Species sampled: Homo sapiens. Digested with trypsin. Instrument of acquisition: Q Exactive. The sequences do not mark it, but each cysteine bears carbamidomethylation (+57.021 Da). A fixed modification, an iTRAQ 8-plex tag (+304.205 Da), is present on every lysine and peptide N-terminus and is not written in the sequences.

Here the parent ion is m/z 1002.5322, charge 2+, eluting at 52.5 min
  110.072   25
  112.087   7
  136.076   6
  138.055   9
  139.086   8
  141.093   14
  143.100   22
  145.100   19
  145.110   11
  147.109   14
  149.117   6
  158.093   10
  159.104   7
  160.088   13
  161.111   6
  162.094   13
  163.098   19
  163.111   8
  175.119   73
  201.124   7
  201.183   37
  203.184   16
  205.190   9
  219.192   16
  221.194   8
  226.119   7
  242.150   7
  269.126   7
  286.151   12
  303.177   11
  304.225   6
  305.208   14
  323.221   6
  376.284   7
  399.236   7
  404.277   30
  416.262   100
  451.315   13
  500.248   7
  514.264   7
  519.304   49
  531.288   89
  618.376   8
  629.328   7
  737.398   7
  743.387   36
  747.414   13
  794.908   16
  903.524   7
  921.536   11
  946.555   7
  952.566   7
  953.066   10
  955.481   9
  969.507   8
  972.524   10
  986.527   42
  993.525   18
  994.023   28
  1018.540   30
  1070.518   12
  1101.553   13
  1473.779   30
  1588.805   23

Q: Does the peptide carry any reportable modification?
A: No, none.

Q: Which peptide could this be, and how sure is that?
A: VDVERDNLLDDLQR - 99%

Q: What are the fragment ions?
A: 175.119 = y1 | 303.177 = y2 | 416.262 = y3 | 531.288 = y4 | 986.527 = y8 | 1101.553 = y9 | 629.328 = y10^2 | 743.387 = y12^2 | 404.277 = b1 | 519.304 = b2 | 618.376 = b3 | 747.414 = b4 | 903.524 = b5 | 1018.540 = b6 | 1473.779 = b10 | 737.398 = b10^2 | 1588.805 = b11 | 794.908 = b11^2 | 158.093 = y1-17 | 286.151 = y2-17 | 399.236 = y3-17 | 514.264 = y4-17 | 969.507 = y8-17 | 376.284 = a1 | 993.525 = precursor-18^2 | 994.023 = precursor-17^2 | 242.150 = internal LQ | 500.248 = internal DVER | 112.087 = imm. R-17